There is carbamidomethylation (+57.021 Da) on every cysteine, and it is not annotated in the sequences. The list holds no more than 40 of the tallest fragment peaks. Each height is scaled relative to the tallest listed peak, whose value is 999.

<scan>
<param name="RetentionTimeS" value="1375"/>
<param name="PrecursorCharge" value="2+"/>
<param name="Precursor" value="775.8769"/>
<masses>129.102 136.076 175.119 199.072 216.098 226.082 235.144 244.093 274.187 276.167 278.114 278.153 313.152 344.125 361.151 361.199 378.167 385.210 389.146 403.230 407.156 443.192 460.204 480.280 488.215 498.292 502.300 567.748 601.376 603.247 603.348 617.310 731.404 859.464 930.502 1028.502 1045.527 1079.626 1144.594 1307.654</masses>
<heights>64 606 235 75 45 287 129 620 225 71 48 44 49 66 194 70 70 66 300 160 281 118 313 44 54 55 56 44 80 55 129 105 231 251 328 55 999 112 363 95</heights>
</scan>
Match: ENYVDAQQTVEVR
ID confidence: near certain, 99%
Chemical formula: C65H103N19O25 | Calculated monoisotopic mass: 1549.7372 Da | Precursor error: +1.3 ppm | Matched intensity: 78% | From protein: Lipoprotein (MXAN_2160, Q1DAE0) | Species: Myxococcus xanthus | Measured neutral mass: 1549.739 Da
Explained peaks: {"immonium Y": 136.076, "y1": 175.119, "a2": 216.098, "b2-18": 226.082, "b2": 244.093, "y2": 274.187, "int(NY)": 278.114, "int(YVD)": 378.167, "b3-18": 389.146, "y3": 403.230, "b3": 407.156, "int(DAQQ)": 443.192, "b4-18": 488.215, "y4": 502.300, "b5-18": 603.247, "y5": 603.348, "y6": 731.404, "y7": 859.464, "y8": 930.502, "y9-17": 1028.502, "y9": 1045.527, "y10": 1144.594, "y11": 1307.654}

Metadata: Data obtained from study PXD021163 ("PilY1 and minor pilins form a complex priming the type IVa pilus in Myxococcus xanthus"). The sample comes from Myxococcus xanthus DK 1622. The study asks how PilY1 and four minor pilins contribute to type IVa pilus extension in Myxococcus xanthus. Label-free proteomics was used on whole-cell extracts of cells grown on CTT agar and on pull-downs of tagged PilY1.3 or PilW3 against tagged GFP controls, to find interaction partners within the pilus machine. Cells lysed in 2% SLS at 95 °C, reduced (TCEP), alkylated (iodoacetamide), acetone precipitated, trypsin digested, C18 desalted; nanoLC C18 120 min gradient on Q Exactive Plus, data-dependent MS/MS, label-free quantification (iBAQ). Experimental condition: strain: DK1622 derivative. Proteins were proteolysed with trypsin.